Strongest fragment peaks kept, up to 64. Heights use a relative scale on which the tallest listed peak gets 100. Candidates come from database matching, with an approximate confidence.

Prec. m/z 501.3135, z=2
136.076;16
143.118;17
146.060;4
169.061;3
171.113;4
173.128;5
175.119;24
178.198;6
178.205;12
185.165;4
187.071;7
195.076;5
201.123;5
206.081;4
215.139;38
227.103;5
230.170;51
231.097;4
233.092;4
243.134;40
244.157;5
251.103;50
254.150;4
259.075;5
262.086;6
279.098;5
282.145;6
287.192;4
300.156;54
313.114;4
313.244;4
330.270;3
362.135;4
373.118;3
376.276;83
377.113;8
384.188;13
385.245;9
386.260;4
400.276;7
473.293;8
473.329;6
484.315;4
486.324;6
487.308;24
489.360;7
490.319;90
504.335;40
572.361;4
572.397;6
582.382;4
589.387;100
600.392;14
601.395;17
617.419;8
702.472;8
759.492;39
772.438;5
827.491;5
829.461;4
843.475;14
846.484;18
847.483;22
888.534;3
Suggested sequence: LEGIVNK(+229.16) [almost certain, 99%]
Modifications: a TMT 6/10/11-plex tag on K7
Chemical formula: C42[13C]4H81N10[15N]O13
Calculated monoisotopic mass: 1000.6120 Da
Matched intensity: 56%
Bonds covered: 6 of 6
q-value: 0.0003
Protein: 26S proteasome non-ATPase regulatory subunit 1 (Psmd1, Q3TXS7)
Species: Mus musculus
Observed mass: 1000.612 Da
Residues whose order the peaks leave open: none
Peak labels:
- 143.118: int GI-CO
- 169.061: int EG-H2O
- 171.113: int GI
- 187.071: int EG
- 215.139: a2
- 230.170: intact tag
- 243.134: b2
- 282.145: b3-H2O
- 300.156: b3
- 376.276: y1
- 473.293: y2-NH3
- 490.319: y2
- 572.361: y3-NH3
- 589.387: y3
- 702.472: y4
- 759.492: y5
- 888.534: y6

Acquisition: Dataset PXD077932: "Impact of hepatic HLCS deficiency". Sample organism: Mus musculus. Protease: trypsin. Which instrument and fragmentation? Orbitrap Fusion Lumos and HCD.